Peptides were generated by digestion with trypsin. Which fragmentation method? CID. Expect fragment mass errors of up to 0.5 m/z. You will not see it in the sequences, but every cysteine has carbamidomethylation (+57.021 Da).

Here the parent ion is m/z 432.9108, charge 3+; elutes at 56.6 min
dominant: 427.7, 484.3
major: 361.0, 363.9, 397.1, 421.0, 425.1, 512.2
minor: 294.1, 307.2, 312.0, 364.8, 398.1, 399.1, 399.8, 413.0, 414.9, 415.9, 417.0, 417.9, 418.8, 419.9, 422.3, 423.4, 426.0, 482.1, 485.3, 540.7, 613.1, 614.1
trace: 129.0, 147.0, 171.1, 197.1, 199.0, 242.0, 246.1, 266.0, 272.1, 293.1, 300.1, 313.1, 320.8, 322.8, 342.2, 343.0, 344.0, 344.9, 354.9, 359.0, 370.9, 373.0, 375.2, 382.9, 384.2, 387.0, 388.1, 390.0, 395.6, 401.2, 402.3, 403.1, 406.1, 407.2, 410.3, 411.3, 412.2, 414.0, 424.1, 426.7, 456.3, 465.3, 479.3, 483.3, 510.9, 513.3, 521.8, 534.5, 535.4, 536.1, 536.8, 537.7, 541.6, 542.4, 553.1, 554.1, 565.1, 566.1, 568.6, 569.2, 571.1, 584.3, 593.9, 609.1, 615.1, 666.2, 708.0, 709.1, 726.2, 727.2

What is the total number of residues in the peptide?
A total of 12 residues.

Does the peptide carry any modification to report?
The answer is no.

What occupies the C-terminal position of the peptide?
K = lysine.

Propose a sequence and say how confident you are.
  ESLLGALTEHVK (prob. 99%)

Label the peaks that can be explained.
147.0 -> y1; 246.1 -> y2; 512.2 -> y4; 613.1 -> y5; 307.2 -> y5^2; 363.9 -> y6^2; 399.1 -> y7^2; 427.7 -> y8^2; 484.3 -> y9^2; 540.7 -> y10^2; 361.0 -> y10^3; 418.8 -> y8-H2O^2; 312.0 -> b3-H2O; 513.3 -> y4 13C; 614.1 -> y5 13C

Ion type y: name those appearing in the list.
y1, y2, y4, y5, y6, y7, y8, y9 and y10.

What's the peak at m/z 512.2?
That peak, m/z 512.2, is y4: the last 4 residues (EHVK), charge 1+.

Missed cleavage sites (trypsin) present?
It has none.